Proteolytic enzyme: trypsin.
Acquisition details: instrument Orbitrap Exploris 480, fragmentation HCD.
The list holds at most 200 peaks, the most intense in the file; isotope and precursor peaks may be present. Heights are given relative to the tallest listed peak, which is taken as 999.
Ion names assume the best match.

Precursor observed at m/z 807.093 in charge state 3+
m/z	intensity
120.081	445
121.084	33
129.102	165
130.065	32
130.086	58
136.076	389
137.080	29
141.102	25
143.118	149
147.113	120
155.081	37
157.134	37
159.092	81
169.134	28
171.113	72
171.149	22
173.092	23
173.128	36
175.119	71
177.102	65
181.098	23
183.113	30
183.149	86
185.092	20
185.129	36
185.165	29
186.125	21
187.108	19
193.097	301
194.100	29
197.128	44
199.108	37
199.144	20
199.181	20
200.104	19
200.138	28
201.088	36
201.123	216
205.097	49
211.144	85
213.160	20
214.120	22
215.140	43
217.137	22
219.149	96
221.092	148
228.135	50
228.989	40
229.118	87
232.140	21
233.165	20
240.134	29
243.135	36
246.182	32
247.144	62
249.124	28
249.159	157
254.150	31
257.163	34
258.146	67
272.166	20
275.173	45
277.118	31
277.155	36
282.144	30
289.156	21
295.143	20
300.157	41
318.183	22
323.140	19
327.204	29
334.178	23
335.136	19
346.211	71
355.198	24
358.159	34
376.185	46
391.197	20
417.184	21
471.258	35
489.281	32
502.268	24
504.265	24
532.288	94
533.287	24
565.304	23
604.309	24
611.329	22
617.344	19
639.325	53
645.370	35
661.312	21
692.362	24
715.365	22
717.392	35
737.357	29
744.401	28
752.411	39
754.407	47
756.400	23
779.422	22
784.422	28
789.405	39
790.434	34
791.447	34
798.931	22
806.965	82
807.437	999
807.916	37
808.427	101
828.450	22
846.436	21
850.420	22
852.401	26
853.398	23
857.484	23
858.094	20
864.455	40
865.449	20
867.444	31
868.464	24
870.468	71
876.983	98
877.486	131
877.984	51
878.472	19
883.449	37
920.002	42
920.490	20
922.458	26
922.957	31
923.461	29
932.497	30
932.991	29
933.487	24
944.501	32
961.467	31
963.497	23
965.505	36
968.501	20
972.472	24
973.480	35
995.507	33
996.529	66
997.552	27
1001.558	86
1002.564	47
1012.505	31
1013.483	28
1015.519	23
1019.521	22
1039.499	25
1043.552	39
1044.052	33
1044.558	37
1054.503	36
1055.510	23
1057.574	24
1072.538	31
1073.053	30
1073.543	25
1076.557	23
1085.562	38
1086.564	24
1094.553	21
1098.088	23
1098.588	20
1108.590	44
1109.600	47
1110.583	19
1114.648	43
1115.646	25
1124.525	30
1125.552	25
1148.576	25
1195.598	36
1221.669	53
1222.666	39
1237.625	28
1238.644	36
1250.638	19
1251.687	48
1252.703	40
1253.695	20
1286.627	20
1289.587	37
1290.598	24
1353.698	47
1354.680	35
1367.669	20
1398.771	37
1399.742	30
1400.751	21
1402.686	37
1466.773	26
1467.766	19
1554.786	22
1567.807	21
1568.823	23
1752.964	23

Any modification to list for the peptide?
No reportable modification.

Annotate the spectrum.
147.113 y1 +K; 275.173 y2 +Q; 346.211 y3 +A; 532.288 y4 +W; 645.370 y5 +I; 1001.558 y8 +GWL; 1114.648 y9 +I; 1251.687 y10 +H; 1398.771 y11 +F; 828.450 y14++ +SGL; 1752.964 y15 +P; 876.983 y15++; 1043.552 y18++ +GFE; 221.092 b2 +GY; 334.178 b3 +L; 391.197 b4 +G; 944.501 b17++; 1073.053 b19++ +WA; 129.102 y1-H2O; 130.086 y1-NH3; 257.163 y2-H2O; 258.146 y2-NH3; 868.464 y15-NH3++; 932.497 y16-H2O++; 193.097 a2; 318.183 LGF internal; 355.198 PSGL internal; 502.268 PSGLF internal; 639.325 PSGLFH internal; 120.081 imm(F); 136.076 imm(Y); 159.092 imm(W); 121.084 imm(F) M+1; 137.080 imm(Y) M+1; 194.100 a2 M+1; 533.287 y4 M+1; 877.486 y15++ M+1; 877.984 y15++ M+2; 932.991 y16-H2O++ M+1; 933.487 y16-H2O++ M+2; 1002.564 y8 M+1; 1044.052 y18++ M+1; 1044.558 y18++ M+2; 1115.646 y9 M+1

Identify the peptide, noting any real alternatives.
* GYLGFEPSGLFHIGWLIWAQK [0.99]